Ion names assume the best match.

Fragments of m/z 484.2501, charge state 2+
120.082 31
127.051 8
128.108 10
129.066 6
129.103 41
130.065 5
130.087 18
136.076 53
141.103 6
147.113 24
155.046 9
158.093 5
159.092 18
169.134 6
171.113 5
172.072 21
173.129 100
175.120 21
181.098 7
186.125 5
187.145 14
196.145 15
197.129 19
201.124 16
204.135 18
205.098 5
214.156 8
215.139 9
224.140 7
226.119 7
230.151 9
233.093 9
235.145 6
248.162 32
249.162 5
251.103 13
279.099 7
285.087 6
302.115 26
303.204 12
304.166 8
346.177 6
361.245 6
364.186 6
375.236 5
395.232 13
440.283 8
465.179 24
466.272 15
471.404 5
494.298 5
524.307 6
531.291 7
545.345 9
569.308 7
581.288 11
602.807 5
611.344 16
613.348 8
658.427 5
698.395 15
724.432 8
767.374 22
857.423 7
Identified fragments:
m/z 147.113: y1
m/z 204.135: y2
m/z 303.204: y3
m/z 466.272: y4
m/z 767.374: y6
m/z 201.124: b2
m/z 129.103: y1-H2O
m/z 130.087: y1-NH3
m/z 186.125: y2-H2O
m/z 173.129: a2
m/z 465.179: internal WDY
m/z 136.076: Y immonium
m/z 159.092: W immonium
What it could be:
1) TVWDYVGK [high]
Chemical formula: C46H66N10O13
Theoretical neutral mass: 966.4811 Da
Mass error: +4.7 ppm
Cleavages seen: 5 of 7
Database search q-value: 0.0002
From protein: Death-inducer obliterator 1 (DIDO1, Q9BTC0)
Residues: 1101-1108
Precursor neutral mass: 966.486 Da

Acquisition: Sample origin: Homo sapiens. Proteins were subjected to digestion with trypsin. Instrument: Q Exactive HF (fragmentation by HCD).